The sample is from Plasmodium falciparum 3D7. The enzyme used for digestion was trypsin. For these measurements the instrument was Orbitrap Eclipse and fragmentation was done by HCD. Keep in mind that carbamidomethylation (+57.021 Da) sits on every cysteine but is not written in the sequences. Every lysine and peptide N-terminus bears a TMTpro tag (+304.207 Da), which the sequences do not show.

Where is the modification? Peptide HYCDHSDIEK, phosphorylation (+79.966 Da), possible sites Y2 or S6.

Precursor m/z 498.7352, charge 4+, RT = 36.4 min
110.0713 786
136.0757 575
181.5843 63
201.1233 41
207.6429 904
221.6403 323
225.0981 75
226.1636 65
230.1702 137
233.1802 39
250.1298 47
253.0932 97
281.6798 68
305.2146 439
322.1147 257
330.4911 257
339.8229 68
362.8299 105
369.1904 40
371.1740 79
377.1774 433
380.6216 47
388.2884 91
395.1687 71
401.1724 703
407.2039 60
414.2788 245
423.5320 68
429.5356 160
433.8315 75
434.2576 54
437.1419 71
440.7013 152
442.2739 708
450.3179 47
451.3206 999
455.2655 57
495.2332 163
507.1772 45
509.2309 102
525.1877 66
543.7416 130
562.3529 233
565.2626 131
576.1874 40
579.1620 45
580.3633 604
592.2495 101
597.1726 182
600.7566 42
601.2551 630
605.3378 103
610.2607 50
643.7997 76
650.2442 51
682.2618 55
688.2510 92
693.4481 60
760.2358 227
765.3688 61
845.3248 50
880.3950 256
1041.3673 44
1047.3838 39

The ion evidence from b4^2+ at 440.7013, b2 at 605.3378 and b4 at 880.3950 matches a modified S6 and not a modification on Y2. The site is S6, that is, HYCDHS[Phospho]DIEK.

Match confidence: 0.99
Peak assignments: 451.3206 -> y1, 110.0713 -> imm(H), 442.2739 -> b1, 601.2551 -> b7-H3PO4^2+, 580.3633 -> y2, 136.0757 -> imm(Y), 305.2146 -> whole tag, 221.6403 -> b1^2+, 880.3950 -> b4, 414.2788 -> a1, 562.3529 -> y2-H2O, 440.7013 -> b4^2+, 543.7416 -> b6-H3PO4^2+, 605.3378 -> b2, 509.2309 -> b5^2+, 253.0932 -> internal-DH, 433.8315 -> b7^3+, 225.0981 -> internal-DH-CO, 339.8229 -> b5^3+, 281.6798 -> y2-H2O^2+, 226.1636 -> y1^2+, 765.3688 -> b3, 693.4481 -> y3, 650.2442 -> b7^2+, 576.1874 -> internal-YCDH